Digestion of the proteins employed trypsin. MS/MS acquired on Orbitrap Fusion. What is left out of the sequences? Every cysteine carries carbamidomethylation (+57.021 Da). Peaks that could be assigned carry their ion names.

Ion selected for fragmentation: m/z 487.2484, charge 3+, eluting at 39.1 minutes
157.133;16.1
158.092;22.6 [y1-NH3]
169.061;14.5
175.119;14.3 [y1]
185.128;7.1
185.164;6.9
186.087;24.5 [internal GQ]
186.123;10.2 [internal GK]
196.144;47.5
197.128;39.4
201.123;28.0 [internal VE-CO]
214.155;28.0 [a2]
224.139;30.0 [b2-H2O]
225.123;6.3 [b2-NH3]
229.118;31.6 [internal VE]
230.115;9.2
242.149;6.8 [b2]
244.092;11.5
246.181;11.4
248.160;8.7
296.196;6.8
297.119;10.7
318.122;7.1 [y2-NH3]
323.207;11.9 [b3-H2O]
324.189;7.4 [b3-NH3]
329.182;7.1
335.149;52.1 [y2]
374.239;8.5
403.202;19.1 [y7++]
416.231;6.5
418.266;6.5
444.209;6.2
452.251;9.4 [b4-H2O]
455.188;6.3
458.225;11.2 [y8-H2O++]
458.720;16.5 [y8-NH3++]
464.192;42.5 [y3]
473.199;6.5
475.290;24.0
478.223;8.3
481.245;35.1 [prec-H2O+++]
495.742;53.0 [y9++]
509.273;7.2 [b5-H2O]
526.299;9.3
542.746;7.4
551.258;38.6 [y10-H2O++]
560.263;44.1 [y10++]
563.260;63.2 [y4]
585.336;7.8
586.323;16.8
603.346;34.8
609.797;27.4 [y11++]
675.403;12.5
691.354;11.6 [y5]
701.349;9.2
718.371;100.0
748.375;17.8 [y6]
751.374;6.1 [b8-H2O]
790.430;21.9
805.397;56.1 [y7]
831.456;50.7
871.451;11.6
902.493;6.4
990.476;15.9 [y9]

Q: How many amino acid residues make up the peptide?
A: Residues: 13.

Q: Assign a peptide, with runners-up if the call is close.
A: QLVEGQGGKVECR
Match probability: 0.99
Close rivals: -

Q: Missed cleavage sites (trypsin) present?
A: Number missed: 1, directly after K9.

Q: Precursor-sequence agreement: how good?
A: The computed m/z is 487.2489; the error is therefore -1.1 ppm.

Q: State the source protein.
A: NADH-quinone oxidoreductase (nuoG, Q5LPS5, Ruegeria pomeroyi), residues 334 to 346.

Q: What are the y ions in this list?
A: y1, y2, y3, y4, y5, y6, y7, y9, y10 and y11.